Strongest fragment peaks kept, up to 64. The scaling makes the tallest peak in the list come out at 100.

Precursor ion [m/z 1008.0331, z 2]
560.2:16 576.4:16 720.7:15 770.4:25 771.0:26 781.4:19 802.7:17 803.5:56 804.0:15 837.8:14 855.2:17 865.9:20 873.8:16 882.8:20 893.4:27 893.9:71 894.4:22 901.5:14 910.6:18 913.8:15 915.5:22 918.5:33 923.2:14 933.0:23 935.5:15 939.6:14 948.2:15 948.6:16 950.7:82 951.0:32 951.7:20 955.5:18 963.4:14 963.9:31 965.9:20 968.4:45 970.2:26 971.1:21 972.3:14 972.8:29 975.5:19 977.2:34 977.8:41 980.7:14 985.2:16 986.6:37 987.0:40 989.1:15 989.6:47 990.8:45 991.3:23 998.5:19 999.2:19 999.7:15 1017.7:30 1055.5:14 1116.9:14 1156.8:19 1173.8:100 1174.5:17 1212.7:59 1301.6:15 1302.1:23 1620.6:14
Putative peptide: TQLDQQKGVVDNLVSNTR
How sure: highly likely, 90%
Molecular formula: C83H143N27O31
Intensity explained: 30%
Backbone bonds with an ion: 8 of 17
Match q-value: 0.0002
Measured neutral mass: 2014.052 Da
Stretches of unproven order: T1-Q2, L3-Q6, N12-L13, V14-R18
Fragment matches: 576.4 -> y5; 803.5 -> y7 +NL; 918.5 -> y8 +D; 1017.7 -> y9 +V; 1116.9 -> y10 +V; 1173.8 -> y11 +G; 1302.1 -> y12 +K; 893.9 -> y16(2+); 998.5 -> b9; 1212.7 -> b11 +VD; 720.7 -> b13(2+) +NL; 901.5 -> y8-NH3; 1156.8 -> y11-NH3; 980.7 -> b9-H2O; 999.2 -> parent-H2O(2+)

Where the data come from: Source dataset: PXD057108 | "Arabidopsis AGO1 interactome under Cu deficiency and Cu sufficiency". The analysed material came from Arabidopsis thaliana. Recorded for this sample: strain: Col-0; material: seedlings; time: 12 days growth; extract: Strep-Tactin affinity purification of TST-AGO1 complexes. The digestion used trypsin. Setup: Orbitrap Fusion, CID. MS2 resolution: low (0.5 m/z tolerance).